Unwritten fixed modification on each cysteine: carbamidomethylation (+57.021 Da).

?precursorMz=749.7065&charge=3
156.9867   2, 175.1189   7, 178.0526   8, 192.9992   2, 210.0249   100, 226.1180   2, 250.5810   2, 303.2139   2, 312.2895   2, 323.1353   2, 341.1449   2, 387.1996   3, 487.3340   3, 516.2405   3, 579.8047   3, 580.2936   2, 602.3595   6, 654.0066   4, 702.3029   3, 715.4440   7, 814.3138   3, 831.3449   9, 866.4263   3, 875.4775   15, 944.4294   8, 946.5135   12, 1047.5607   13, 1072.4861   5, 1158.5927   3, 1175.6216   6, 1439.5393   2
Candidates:
1. SGNKEGEELQQTACLDALKR, high, 99%
Mods: only the fixed ones | Calculated monoisotopic mass: 2246.0961 Da | Share of listed intensity explained: 45% | Protein match: Enoyl-CoA hydratase/isomerase domain-containing protein (C3747_76g226, A0A2V2WN03) | Location: 688-707 | Species: Trypanosoma cruzi | Measured neutral mass: 2246.098 Da | Order not fixed by the main ion series: S1-K4, G6-E7, A17-L18
Interpreted peaks:
156.9867   2 [none], 175.1189   7 [y1], 178.0526   8 [none], 192.9992   2 [none], 210.0249   100 [none], 226.1180   2 [none], 250.5810   2 [none], 303.2139   2 [y2], 312.2895   2 [none], 323.1353   2 [none], 341.1449   2 [none], 387.1996   3 [b4], 487.3340   3 [y4], 516.2405   3 [b5], 579.8047   3 [y10-NH3 2+], 580.2936   2 [none], 602.3595   6 [y5], 654.0066   4 [none], 702.3029   3 [b7], 715.4440   7 [y6], 814.3138   3 [b8-NH3], 831.3449   9 [b8], 866.4263   3 [none], 875.4775   15 [y7], 944.4294   8 [b9], 946.5135   12 [y8], 1047.5607   13 [y9], 1072.4861   5 [b10], 1158.5927   3 [y10-NH3], 1175.6216   6 [y10], 1439.5393   2 [none]

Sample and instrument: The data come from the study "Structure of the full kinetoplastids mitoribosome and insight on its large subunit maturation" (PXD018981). The study covers Leishmania tarentolae and Trypanosoma cruzi cruzi. Peptides were generated by digestion with trypsin. Instrument | Q Exactive.